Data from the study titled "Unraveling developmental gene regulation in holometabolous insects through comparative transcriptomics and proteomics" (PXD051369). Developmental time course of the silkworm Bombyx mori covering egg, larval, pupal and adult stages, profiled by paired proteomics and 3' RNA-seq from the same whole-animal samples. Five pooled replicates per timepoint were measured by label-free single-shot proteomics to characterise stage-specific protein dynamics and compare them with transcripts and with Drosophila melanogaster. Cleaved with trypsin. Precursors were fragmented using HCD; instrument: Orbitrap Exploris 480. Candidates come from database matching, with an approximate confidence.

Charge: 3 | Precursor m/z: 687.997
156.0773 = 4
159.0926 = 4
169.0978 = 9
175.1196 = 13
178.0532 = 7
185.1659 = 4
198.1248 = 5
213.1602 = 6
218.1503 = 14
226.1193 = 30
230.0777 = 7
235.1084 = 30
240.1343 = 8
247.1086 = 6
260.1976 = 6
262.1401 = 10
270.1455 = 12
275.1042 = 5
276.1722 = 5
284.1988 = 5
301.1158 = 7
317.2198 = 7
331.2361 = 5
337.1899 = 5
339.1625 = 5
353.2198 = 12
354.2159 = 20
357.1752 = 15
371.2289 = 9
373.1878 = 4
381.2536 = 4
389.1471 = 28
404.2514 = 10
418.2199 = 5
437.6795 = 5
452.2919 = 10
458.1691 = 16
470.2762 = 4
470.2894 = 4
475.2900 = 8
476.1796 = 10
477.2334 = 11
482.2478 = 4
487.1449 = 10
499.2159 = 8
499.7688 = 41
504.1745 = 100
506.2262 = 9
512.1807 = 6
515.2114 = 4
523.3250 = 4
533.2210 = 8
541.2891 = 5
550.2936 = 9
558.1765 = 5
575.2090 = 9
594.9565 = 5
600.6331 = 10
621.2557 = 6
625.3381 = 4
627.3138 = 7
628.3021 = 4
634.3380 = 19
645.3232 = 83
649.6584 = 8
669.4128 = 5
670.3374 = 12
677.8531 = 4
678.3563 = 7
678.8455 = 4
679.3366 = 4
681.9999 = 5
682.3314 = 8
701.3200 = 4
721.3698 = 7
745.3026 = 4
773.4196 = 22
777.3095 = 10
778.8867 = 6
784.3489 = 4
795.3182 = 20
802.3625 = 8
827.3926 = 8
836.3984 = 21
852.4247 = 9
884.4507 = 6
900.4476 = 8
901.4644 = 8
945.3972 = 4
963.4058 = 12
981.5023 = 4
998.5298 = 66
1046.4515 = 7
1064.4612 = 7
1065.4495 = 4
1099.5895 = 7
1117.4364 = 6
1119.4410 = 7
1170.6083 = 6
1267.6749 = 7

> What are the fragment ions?
ion	m/z
y2	262.1401
y4	477.2334
y6	645.3232
y7	773.4196
y9	998.5298
y9^2	499.7688
y10	1099.5895
y10^2	550.2936
y11	1170.6083
y12	1267.6749
y12^2	634.3380
y13^2	677.8531
y14^2	721.3698
y15^2	778.8867
y16^2	836.3984
y17^2	900.4476
y17^3	600.6331
y18^3	649.6584
b4	506.2262
b5	621.2557
b7	795.3182
b9	963.4058
b10	1064.4612
y6-H2O	627.3138
y6-NH3	628.3021
y8-NH3	884.4507
y9-NH3	981.5023
y10-H2O^2	541.2891
y12-H2O^2	625.3381
y16-H2O^2	827.3926
b3-H2O	373.1878
b7-H2O	777.3095
b8-H2O^2	437.6795
b9-H2O	945.3972
b10-H2O	1046.4515
a2	235.1084
precursor-H2O^3	681.9999
precursor-NH3^3	682.3314
PA internal	169.0978
PQ-CO internal	198.1248
PQ internal	226.1193
PAT internal	270.1455
FK internal	276.1722
PQK internal	354.2159
SPAT internal	357.1752
PASQD internal	499.2159
y13^2 isotope	678.3563

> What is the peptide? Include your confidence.
1. DFKDDSSPATPQKPASQDK: 99%